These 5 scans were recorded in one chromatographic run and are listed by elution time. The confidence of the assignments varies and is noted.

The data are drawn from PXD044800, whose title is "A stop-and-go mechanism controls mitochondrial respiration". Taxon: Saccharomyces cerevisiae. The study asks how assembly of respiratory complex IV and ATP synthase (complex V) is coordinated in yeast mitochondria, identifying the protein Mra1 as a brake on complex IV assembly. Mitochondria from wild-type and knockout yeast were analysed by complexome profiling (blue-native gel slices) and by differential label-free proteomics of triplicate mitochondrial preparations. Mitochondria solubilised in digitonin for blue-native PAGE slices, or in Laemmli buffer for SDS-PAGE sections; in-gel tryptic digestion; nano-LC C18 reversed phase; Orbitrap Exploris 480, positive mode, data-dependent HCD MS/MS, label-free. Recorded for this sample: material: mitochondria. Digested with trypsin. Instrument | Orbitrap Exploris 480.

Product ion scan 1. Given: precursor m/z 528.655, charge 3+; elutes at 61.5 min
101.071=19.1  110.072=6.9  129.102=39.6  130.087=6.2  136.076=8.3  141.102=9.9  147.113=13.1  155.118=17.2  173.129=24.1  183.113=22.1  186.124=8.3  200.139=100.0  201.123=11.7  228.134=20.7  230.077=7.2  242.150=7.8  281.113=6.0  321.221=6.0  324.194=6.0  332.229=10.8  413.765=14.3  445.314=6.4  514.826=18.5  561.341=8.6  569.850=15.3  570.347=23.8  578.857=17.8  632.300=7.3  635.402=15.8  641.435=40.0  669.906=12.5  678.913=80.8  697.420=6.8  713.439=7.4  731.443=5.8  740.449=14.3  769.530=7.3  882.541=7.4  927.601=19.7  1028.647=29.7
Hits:
- NLSLQTGTKPVLK[Carbamidomethyl]K: 0.90
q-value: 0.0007
Ion assignments: 101.071 Q immonium, 129.102 y1-H2O, 130.087 y1-NH3, 147.113 y1, 173.129 LS-CO internal, 183.113 LS-H2O internal, 200.139 a2, 201.123 LS internal, 228.134 b2, 242.150 LQ internal, 321.221 y5++, 332.229 y2, 445.314 y3, 514.826 y9++, 569.850 y10-H2O++, 570.347 y10-NH3++, 578.857 y10++, 635.402 y11++, 641.435 y5, 669.906 y12-H2O++, 678.913 y12++, 769.530 y6, 927.601 y8, 1028.647 y9

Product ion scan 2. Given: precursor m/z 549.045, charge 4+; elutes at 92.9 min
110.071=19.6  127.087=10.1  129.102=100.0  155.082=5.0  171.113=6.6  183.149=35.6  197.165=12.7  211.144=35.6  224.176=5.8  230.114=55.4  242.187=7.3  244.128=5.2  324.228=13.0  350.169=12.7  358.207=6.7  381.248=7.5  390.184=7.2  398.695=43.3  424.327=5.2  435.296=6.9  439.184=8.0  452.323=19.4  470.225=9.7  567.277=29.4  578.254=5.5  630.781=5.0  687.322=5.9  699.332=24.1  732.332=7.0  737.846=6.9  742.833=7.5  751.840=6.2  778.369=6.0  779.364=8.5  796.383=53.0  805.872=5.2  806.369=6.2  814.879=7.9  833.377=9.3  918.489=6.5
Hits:
- KIPLLGPTLED[Dehydrated]HTPPEDKPN: 0.40
- KIPLLGPTLEDHT[Dehydrated]PPEDKPN: 0.25
- KIPLLGPTLE[Dehydrated]DHTPPEDKPN: 0.20
- another sequence or form: 0.15
The doubt is over which residue is modified.
Ion assignments (best match): 110.071 H immonium, 127.087 GP-CO internal, 155.082 GP internal, 171.113 LG internal, 183.149 IP-CO internal, 211.144 IP internal, 224.176 b2-H2O, 230.114 y2, 242.187 b2, 244.128 DK internal, 324.228 IPL internal, 350.169 y6++, 358.207 y3, 381.248 PLLG internal, 390.184 y7-NH3++, 398.695 y7++, 424.327 a4, 435.296 b4-NH3, 439.184 PPED internal, 452.323 b4, 470.225 PEDK internal, 567.277 PPEDK internal, 630.781 y11++, 687.322 y12++, 699.332 y6, 737.846 y13++, 778.369 y7-H2O, 779.364 y7-NH3, 796.383 y7, 805.872 y15-H2O++, 806.369 y15-NH3++, 814.879 y15++, 918.489 b17++

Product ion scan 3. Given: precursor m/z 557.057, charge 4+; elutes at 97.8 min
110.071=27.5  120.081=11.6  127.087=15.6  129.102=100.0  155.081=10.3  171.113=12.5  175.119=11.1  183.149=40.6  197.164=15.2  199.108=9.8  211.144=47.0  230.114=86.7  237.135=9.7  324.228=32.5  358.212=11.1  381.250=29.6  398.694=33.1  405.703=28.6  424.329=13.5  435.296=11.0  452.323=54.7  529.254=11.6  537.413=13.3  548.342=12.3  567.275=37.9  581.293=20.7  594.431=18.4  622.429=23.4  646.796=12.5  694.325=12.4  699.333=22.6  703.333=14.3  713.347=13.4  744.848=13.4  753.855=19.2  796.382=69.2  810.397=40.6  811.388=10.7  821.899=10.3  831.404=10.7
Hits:
- KIPLLGPTLEDHTPPE[Methyl]DKPN: 0.15
- KIPLLGPTLE[Methyl]DHTPPEDKPN: 0.10
- KIPLLGPTLEDHTPPED[Methyl]KPN: 0.05
- KIPLLGPTLED[Methyl]HTPPEDKPN: 0.05
- another sequence or form: 0.65
The doubt is over which residue is modified.
Ion assignments (best match): 110.071 H immonium, 230.114 y2, 324.228 IPL internal, 358.212 y3, 381.250 PLLG internal, 405.703 y7++, 424.329 a4, 435.296 b4-NH3, 452.323 b4, 581.293 PPE[Methyl]DK internal, 594.431 a6, 622.429 b6, 646.796 y11++, 694.325 y12-H2O++, 703.333 y12++, 713.347 y6, 744.848 y13-H2O++, 753.855 y13++, 810.397 y7

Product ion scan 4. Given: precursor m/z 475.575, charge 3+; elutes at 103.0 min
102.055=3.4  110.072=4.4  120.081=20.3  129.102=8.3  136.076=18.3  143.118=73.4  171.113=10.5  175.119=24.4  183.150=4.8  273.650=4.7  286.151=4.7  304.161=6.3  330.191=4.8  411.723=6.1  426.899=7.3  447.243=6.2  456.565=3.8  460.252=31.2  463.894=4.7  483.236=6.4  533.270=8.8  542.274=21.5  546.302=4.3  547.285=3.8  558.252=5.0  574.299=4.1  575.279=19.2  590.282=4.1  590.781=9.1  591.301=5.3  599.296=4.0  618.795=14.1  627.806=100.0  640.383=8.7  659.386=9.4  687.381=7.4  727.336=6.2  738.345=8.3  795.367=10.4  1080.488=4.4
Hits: no confident match

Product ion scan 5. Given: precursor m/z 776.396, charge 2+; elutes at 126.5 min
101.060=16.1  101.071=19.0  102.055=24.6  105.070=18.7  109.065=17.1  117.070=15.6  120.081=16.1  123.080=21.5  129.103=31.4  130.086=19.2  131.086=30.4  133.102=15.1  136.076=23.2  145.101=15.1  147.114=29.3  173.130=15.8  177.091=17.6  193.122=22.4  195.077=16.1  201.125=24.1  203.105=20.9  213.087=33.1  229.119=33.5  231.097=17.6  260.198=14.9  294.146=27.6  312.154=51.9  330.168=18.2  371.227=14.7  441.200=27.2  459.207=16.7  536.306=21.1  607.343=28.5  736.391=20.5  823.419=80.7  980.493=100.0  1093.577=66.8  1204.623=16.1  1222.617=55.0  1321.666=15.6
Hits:
- ETVELE[Methyl]SE[Methyl]AFELK: 0.90
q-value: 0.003
Ion assignments: 102.055 a1, 120.081 F immonium, 129.103 y1-H2O, 130.086 y1-NH3, 147.114 y1, 203.105 a2, 213.087 b2-H2O, 229.119 VE internal, 231.097 b2, 260.198 y2, 312.154 b3-H2O, 330.168 b3, 371.227 y3-H2O, 441.200 b4-H2O, 459.207 b4, 536.306 y4, 607.343 y5, 980.493 y8, 1093.577 y9, 1222.617 y10